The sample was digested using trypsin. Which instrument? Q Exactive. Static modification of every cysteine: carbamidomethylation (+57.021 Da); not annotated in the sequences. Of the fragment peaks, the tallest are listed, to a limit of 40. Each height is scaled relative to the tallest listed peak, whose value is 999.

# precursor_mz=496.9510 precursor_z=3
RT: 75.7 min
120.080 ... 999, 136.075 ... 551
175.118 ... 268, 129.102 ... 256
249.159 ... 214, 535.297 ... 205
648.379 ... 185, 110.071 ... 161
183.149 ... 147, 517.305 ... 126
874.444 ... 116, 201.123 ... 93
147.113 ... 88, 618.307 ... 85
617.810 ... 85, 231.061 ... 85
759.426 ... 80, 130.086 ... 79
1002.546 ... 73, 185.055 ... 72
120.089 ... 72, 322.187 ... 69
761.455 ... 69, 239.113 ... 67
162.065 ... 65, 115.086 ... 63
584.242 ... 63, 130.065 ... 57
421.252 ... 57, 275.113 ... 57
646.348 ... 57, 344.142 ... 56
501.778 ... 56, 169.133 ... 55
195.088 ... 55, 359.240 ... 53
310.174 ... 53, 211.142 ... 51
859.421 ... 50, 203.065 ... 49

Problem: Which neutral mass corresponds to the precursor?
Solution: Mass (neutral) 1487.831 Da, computed as (m/z − 1.00728) × 3.

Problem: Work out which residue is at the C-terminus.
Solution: R, arginine.

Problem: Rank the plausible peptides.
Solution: LYPLKDLESALAR (0.99)

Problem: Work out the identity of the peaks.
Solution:
136.08,Imm-Y
175.12,y1
249.16,a2
359.24,y3
501.78,y9^2+
517.31,y5
646.35,y6
759.43,y7
874.44,y8
1002.55,y9

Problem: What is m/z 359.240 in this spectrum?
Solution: The ion y3 accounts for m/z 359.240: the last 3 residues (LAR), charge 1+.

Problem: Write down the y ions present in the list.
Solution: y1, y3, y5, y6, y7, y8 and y9.

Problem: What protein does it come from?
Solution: Peptidase C14 caspase domain-containing protein (NITMOv2_3684, A0A0K2GGK9), residues 483 to 495.